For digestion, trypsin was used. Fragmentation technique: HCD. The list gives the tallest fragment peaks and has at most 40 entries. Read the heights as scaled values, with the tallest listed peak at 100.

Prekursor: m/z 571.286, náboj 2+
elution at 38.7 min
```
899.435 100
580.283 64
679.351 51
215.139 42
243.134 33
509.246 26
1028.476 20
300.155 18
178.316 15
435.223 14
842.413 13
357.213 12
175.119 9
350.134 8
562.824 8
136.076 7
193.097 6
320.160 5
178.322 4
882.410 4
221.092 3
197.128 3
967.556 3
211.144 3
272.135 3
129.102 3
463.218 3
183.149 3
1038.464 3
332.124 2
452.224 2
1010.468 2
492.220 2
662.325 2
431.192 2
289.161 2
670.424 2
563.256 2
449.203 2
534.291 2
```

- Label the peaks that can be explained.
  {"y1 +R": 175.119, "y2 +N": 289.161, "y3 +Y": 452.224, "y4 +G": 509.246, "y5 +A": 580.283, "y6 +V": 679.351, "y7 +Y": 842.413, "y8 +G": 899.435, "y9 +E": 1028.476, "b2 +IE": 243.134, "b3 +G": 300.155, "b4 +Y": 463.218, "y2-NH3": 272.135, "y4-NH3": 492.220, "y5-NH3": 563.256, "y6-NH3": 662.325, "y8-NH3": 882.410, "y9-H2O": 1010.468, "a2": 215.139, "a4": 435.223, "int. GY-CO": 193.097, "int. GY": 221.092, "int. GYV": 320.160, "int. EGY-H2O": 332.124, "int. EGY": 350.134, "int. EGYV": 449.203, "imm Y": 136.076}

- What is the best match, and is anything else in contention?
  IEGYVAGYNR (fairly confident) or LEGYVAGYNR (doubtful)

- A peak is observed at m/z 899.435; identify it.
  The peak at m/z 899.435 is assigned to y8, which represents the last 8 residues (GYVAGYNR), charge 1+.